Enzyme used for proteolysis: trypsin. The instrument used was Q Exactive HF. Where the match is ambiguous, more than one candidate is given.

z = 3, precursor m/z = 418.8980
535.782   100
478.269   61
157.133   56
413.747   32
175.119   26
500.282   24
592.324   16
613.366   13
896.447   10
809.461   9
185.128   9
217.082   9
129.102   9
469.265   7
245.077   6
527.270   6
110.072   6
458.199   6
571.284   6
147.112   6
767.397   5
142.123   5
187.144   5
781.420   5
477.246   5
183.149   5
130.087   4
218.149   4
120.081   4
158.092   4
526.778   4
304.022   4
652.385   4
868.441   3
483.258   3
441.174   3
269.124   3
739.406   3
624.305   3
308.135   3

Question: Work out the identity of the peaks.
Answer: y1 = 175.12; y4 = 500.28; y5 = 613.37; y7^2 = 413.75; y8^2 = 478.27; y9^2 = 535.78; y10^2 = 592.32; b2 = 185.13; y1-17 = 158.09; y4-17 = 483.26; y7-17 = 809.46; y8-18^2 = 469.27; y9-18^2 = 526.78; y9-17^2 = 527.27; b6-18 = 624.31; a2 = 157.13; int. DE-28 = 217.08; int. DE = 245.08; int. DEGR = 458.20

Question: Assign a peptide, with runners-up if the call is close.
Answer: ALDEGRLPVER, confident, 99%